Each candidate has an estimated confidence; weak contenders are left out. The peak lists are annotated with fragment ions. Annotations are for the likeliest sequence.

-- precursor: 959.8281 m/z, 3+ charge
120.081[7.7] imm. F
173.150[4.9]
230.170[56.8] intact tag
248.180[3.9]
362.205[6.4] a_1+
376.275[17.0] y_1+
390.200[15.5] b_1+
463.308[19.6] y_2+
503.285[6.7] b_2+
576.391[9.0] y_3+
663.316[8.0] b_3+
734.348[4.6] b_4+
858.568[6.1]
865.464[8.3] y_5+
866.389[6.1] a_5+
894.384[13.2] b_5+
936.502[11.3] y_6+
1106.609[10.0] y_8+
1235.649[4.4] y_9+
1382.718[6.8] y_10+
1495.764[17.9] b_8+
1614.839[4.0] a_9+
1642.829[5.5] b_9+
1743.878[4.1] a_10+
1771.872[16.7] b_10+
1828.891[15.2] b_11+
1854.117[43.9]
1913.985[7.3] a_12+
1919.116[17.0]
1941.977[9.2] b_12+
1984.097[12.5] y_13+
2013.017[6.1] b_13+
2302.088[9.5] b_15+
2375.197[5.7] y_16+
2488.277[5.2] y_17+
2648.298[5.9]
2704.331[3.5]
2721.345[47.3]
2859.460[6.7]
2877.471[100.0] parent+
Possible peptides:
* [+229.1629]-C[+57.0215]LC[+57.0215]AC[+57.0215]PFK[+229.1629]FEGIAC[+57.0215]EISK[+229.1629] (99%)
Calculated monoisotopic mass: 2876.4666 Da; Precursor error: -1.4 ppm; Backbone bonds with an ion: 14 of 17; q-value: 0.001; Protein: Complement component C9 (C9, P02748); Location: 526-543; Taxon: Homo sapiens

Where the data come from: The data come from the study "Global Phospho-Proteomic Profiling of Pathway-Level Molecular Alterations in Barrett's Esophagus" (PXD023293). The sample was sourced from Homo sapiens. Experimental condition: material: esophageal biopsy; multiplexed: Barrett's esophagus, paired adjacent normal and non-Barrett's control biopsies. The sample was digested using trypsin. MS/MS acquired on Q Exactive HF-X. Fragment m/z values are singly charged equivalents where a charge could be assigned, and as recorded otherwise.